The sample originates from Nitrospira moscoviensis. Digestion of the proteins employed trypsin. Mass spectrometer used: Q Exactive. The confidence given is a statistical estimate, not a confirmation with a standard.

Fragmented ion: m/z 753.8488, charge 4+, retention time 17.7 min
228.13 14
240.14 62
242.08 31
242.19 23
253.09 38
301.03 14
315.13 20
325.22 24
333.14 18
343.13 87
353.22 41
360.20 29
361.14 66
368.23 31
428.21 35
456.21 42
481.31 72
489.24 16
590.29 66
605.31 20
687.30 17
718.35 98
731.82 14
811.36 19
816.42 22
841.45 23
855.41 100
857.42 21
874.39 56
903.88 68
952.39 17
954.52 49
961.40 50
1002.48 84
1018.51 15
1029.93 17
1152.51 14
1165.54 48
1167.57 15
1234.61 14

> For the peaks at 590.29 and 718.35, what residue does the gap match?
The match is glutamine (Q): gap 128.06, residue mass 128.06.

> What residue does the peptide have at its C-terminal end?
R = arginine.

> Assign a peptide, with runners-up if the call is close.
DSGTIKPAAIHN(+0.98)GEGTC(+57.02)HYFHQTENAR
P(correct): 98%

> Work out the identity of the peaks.
mz,ion
240.14,internal PAA
242.08,b3-H2O
242.19,internal IK
253.09,internal HN(+0.98)
315.13,internal ENA
333.14,a4
343.13,b4-H2O
353.22,internal PAAI
360.20,y3
361.14,b4
368.23,internal KPAA
428.21,y7^2
456.21,b5-H2O
489.24,y4
590.29,y5
605.31,internal PAAIHN(+0.98)
718.35,y6
731.82,y11^2
841.45,b9
855.41,y7
903.88,y15^2
952.39,y16-H2O^2
954.52,b10
961.40,y16^2
1002.48,y8
1029.93,y17^2
1165.54,y9

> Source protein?
Putative Nitrite oxidoreductase, alpha subunit (NITMOv2_4538, A0A0K2GJY5), residues 515 to 541.

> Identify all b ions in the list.
b4, b9 and b10.

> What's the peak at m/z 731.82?
Peak m/z 731.82 -> y11^2: the last 11 residues (CHYFHQTENAR), charge 2+.

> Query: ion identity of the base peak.
m/z 855.41 is assigned as y7, that is, the last 7 residues (HQTENAR), charge 1+.